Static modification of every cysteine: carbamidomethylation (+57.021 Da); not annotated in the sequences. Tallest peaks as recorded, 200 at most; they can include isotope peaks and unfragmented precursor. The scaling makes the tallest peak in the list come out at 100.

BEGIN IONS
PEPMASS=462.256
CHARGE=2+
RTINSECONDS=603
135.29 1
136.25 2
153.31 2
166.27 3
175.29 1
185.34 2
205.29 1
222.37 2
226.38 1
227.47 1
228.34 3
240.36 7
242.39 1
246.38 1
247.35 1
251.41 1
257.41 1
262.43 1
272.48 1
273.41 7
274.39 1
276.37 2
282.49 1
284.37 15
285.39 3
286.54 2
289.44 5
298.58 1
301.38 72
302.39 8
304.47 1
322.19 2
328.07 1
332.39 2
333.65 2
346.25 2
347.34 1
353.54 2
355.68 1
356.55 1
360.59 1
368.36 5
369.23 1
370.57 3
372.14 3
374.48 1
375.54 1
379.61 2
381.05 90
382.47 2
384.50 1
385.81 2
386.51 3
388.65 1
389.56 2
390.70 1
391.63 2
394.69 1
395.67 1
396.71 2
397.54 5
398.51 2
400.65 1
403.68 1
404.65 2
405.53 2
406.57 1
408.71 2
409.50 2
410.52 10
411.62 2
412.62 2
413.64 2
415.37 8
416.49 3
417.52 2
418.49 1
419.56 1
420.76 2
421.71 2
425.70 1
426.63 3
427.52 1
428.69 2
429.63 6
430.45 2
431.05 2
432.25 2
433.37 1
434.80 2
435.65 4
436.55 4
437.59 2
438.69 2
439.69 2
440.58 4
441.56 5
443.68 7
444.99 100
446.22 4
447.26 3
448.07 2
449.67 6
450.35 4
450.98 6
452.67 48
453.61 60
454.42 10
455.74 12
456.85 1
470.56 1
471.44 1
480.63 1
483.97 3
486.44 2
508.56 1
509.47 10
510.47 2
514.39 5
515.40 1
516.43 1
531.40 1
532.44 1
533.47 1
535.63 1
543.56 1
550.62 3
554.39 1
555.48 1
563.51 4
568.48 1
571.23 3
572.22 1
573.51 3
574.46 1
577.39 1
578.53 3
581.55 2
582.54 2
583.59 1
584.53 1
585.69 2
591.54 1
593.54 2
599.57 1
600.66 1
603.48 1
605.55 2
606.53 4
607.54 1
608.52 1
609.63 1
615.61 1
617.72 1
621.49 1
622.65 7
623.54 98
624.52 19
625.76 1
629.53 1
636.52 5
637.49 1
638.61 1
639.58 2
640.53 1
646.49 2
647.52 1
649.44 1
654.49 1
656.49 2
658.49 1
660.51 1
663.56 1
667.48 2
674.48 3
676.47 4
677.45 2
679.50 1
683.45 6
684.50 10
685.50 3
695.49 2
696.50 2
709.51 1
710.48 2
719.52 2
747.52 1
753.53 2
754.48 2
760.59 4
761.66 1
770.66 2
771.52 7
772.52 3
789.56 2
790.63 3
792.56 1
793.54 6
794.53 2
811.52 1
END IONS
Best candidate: YHNVGLSK(+6)
How sure: very high, 99%
Bonds covered: 6 of 7 | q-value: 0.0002 | Protein match: Heterogeneous nuclear ribonucleoprotein D0 (HNRNPD, Q14103) | Position in protein: 244-251
Labelled peaks:
m/z 623.54: y6
m/z 381.05: y7++
m/z 301.38: b2
m/z 453.61: precursor-H2O++
m/z 624.52: y6 13C
m/z 509.47: y5
m/z 684.50: b6
m/z 410.52: y4
m/z 415.37: b3
m/z 771.52: b7
m/z 240.36: y2
m/z 514.39: b4
m/z 760.59: y7
m/z 606.53: y6-NH3
m/z 685.50: b6 13C
m/z 772.52: b7 13C
m/z 416.49: b3 13C
m/z 605.55: y6-H2O
m/z 753.53: b7-H2O
m/z 510.47: y5 13C
m/z 411.62: y4 13C
m/z 761.66: y7 13C
m/z 515.40: b4 13C
m/z 607.54: y6-NH3 13C

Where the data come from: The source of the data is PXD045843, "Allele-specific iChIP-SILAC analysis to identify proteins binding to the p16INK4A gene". Biological source: Homo sapiens. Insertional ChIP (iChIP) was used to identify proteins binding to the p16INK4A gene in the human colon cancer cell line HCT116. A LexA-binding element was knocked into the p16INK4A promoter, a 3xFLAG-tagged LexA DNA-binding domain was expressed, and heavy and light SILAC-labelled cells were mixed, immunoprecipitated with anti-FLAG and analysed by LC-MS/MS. Protease: trypsin. Acquisition details: instrument LTQ Orbitrap Velos, fragmentation CID. Expect fragment mass errors of up to 0.5 m/z.